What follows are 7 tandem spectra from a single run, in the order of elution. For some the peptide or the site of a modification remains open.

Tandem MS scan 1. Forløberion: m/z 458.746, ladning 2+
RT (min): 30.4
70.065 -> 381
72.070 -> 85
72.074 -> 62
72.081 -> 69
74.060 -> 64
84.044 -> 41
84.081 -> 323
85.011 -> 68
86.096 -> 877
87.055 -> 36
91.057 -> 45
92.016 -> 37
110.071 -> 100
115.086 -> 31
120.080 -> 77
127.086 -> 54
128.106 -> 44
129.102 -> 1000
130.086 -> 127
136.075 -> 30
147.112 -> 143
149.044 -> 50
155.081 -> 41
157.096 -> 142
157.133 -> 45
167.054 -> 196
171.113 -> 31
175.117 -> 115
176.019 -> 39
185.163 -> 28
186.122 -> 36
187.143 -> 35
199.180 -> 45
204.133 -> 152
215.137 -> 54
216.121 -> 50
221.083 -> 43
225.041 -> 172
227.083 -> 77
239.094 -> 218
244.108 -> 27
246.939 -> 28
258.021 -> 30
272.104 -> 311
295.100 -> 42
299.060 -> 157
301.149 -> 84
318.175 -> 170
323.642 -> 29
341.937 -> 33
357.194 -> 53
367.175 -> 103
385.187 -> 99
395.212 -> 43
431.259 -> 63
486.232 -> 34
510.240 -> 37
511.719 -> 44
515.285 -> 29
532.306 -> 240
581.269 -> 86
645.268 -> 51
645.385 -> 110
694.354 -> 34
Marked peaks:
  147.11 y1 +K
  204.13 y2 +G
  318.18 y3 +N
  431.26 y4 +L
  532.31 y5 +T
  645.39 y6 +I
  272.10 b2 +C[Pyro-carbamidomethyl]K
  385.19 b3 +I
  486.23 b4 +T
  129.10 y1-H2O
  130.09 y1-NH3
  186.12 y2-H2O
  301.15 y3-NH3
  515.29 y5-NH3
  367.18 b3-H2O
  244.11 a2
  357.19 a3
  74.06 T immonium
  84.08 K-NH3 immonium
  86.10 L/I immonium
  87.06 N immonium
Possible identities: {"C[Pyro-carbamidomethyl]KITLNGK": "medium"}

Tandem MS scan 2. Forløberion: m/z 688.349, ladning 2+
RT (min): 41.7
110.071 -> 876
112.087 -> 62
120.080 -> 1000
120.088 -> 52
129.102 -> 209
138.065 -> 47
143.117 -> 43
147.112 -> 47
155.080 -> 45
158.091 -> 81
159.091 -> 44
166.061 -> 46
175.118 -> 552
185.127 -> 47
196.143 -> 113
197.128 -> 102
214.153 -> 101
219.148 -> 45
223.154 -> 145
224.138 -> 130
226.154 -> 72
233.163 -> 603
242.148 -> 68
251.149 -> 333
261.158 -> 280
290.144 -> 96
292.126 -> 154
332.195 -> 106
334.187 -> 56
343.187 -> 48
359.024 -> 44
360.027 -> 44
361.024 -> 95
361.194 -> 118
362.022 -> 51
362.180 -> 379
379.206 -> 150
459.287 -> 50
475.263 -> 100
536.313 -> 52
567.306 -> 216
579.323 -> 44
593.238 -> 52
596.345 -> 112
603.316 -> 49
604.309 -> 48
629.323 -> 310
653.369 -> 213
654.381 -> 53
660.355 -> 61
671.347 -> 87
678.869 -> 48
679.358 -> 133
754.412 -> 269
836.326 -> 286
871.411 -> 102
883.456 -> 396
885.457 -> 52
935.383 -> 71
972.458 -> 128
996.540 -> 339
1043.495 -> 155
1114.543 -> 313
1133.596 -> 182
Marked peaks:
  175.12 y1 +R
  290.14 y2 +D
  629.32 y5 +PLE
  1114.54 y10
  261.16 b2 +FI
  332.20 b3 +A
  158.09 y1-NH3
  233.16 a2
  112.09 R-NH3 immonium
  120.08 F immonium
Possible identities: {"FIAATNQPLEDR isolated at M+1": "high"}
Formula: C60H95N17O20
Calculated mass: 1373.6939 Da
From protein: Sigma54 dependent transcriptional regulator (NITMOv2_4035, A0A0K2GHV0)

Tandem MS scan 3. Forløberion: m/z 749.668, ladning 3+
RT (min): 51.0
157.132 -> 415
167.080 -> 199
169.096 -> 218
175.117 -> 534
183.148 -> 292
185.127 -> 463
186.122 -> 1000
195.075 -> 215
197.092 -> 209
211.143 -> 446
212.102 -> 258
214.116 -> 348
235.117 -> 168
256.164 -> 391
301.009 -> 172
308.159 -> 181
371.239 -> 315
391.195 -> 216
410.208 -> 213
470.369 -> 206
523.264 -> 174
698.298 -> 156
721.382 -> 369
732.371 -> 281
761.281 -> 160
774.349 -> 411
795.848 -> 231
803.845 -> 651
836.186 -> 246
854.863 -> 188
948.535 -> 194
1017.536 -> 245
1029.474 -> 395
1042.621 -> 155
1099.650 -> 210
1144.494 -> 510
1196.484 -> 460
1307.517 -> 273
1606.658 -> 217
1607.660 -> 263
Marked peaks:
  175.12 y1 +R
  774.35 y6
  1196.48 y9 +FC[Carbamidomethyl]D
  698.30 y11++ +AQ
  1606.66 y13 +PN
  803.85 y13++
  214.12 b2 +NV
  1307.52 y10-NH3
  197.09 b2-NH3
  186.12 a2
  1607.66 y13 isotope
Possible identities: {"NVDPLTPNAQFC[Carbamidomethyl]DHGNQYR isolated at M+1": "fairly high"}
Formula: C95H140N30O32S
Calculated mass: 2244.9971 Da
From protein: Peptide methionine sulfoxide reductase MsrA (msrA, A0A0K2GK10)

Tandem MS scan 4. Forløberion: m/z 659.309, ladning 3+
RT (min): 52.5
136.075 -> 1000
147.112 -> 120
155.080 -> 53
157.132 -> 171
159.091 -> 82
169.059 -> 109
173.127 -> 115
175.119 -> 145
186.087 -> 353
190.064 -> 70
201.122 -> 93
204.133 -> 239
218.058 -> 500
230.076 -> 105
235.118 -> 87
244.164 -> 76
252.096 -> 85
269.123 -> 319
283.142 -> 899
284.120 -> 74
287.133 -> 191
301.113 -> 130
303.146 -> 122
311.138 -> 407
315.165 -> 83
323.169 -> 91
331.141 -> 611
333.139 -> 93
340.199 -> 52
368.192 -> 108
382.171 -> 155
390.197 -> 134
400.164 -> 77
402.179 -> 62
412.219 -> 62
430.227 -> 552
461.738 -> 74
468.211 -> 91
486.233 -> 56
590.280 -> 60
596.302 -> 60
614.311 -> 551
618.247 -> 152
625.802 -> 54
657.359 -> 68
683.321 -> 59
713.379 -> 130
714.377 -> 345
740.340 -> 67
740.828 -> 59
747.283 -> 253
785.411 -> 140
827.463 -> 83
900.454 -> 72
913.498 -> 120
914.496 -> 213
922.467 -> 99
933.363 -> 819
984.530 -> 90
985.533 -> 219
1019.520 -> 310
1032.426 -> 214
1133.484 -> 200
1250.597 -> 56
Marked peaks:
  147.11 y1 +K
  204.13 y2 +G
  390.20 y4 +GE
  657.36 y7 +GPL
  714.38 y8 +G
  785.41 y9 +A
  922.47 y10 +H
  461.74 y10++
  1019.52 y11 +P
  590.28 y12++ +C[Carbamidomethyl]
  1250.60 y13 +A
  625.80 y13++
  740.34 y15++ +DN
  311.14 b2 +FY
  382.17 b3 +A
  315.17 y3-H2O
  283.14 a2
  186.09 internal-AGG
  301.11 internal-DNA
  136.08 Y immonium
Possible identities: {"FYAIDNAC[Carbamidomethyl]PHAGGPLGEGK isolated at M+2": "fairly high"}
Formula: C87H128N24O27S
Calculated mass: 1972.9101 Da
From protein: Putative Rieske-type ferredoxin (NITMOv2_1742, A0A0K2GC21)

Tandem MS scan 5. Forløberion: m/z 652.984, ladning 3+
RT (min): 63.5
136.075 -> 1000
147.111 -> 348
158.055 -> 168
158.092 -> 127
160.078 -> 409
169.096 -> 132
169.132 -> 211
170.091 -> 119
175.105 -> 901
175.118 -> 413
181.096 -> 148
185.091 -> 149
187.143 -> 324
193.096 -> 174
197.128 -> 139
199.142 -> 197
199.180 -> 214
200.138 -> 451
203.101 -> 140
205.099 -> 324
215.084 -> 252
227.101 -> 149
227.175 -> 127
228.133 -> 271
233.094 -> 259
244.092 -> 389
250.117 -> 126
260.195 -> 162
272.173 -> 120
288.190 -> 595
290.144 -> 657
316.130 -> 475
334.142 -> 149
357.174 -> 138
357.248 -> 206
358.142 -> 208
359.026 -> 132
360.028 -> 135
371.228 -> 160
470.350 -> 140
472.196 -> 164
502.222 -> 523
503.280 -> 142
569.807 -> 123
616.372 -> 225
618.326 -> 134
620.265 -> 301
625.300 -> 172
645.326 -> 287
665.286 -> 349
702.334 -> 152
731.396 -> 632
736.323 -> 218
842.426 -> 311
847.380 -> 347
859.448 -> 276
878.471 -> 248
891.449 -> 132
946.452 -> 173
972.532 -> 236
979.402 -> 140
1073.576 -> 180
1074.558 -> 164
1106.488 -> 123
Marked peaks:
  175.12 y1 +R
  290.14 y2 +D
  502.22 y4 +PD
  665.29 y5 +Y
  736.32 y6 +A
  979.40 y8 +DQ
  618.33 b6
  731.40 b7 +L
  878.47 b8 +F
  158.09 y1-NH3
  1074.56 b10-H2O
  136.08 Y immonium
Possible identities: {"KTGYPALFVDQAYPDDR isolated at M+1": "high"}
Formula: C89H130N22O28
Calculated mass: 1954.9425 Da
From protein: 2-oxoadipate dioxygenase/decarboxylase (NITMOv2_4410, A0A0K2GIL1)

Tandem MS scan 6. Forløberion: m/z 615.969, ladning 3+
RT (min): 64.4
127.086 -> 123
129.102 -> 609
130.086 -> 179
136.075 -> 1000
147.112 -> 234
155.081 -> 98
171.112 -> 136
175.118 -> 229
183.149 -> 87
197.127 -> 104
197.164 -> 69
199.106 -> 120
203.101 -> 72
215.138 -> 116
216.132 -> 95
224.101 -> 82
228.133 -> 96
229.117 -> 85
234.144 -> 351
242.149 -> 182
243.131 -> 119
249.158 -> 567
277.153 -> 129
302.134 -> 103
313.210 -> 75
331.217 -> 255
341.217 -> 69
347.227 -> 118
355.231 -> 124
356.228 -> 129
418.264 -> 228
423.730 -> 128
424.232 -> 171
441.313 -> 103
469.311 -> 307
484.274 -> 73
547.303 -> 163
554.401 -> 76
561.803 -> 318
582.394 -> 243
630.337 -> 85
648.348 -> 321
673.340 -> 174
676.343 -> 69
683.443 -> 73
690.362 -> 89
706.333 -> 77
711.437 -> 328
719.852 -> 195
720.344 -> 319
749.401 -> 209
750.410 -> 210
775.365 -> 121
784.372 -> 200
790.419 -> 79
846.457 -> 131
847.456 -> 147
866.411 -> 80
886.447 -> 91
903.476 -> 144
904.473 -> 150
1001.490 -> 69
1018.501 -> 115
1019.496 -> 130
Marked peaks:
  175.12 y1 +R
  331.22 y2 +R
  690.36 y5 +PFD
  561.80 y9++
  676.34 y12++ +GGD
  719.85 y13++ +S
  784.37 y14++ +E
  277.15 b2 +LY
  673.34 y5-NH3
  775.37 y14-H2O++
  249.16 a2
  136.08 Y immonium
Possible identities: {"LYESGGDYGLVPFDRR isolated at M+2": "fairly high"}
Formula: C83H122N22O26
Calculated mass: 1842.8901 Da
From protein: Uncharacterized protein (NITMOv2_0793, A0A0K2G8E1)

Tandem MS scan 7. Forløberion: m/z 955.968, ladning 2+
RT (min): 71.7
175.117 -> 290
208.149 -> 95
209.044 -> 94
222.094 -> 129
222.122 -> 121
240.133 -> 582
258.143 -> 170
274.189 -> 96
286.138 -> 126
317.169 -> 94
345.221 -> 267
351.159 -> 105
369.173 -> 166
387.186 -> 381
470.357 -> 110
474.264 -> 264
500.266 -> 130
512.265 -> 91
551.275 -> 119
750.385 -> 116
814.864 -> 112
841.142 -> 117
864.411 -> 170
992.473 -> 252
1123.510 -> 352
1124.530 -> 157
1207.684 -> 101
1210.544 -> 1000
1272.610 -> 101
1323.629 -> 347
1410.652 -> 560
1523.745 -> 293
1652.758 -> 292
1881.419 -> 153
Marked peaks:
  175.12 y1 +R
  274.19 y2 +V
  345.22 y3 +A
  474.26 y4 +E
  864.41 y7 +NFE
  992.47 y8 +Q
  1123.51 y9 +M
  1210.54 y10 +S
  1323.63 y11 +I
  1410.65 y12 +S
  1523.75 y13 +L
  258.14 b2 +EK
  387.19 b3 +E
  500.27 b4 +L
  240.13 b2-H2O
  369.17 b3-H2O
Possible identities: {"EKELSISMQNFEEAVR isolated at M+1": "high"}
Formula: C81H132N22O29S
Calculated mass: 1908.9251 Da
From protein: Negative regulator of genetic competence ClpC/MecB (clpC, A0A0K2GD33)

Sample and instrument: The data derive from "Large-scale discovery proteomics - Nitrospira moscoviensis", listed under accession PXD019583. Sampled organism(s): Nitrospira moscoviensis. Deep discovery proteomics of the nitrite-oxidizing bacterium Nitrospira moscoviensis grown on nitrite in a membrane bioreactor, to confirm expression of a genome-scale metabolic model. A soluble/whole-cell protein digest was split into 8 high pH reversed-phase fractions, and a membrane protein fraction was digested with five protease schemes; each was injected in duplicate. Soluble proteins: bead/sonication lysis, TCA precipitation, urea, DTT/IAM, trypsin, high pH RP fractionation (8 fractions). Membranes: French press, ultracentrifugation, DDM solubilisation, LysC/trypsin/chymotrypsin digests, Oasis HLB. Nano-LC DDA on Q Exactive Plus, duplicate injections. Protein cleavage by trypsin.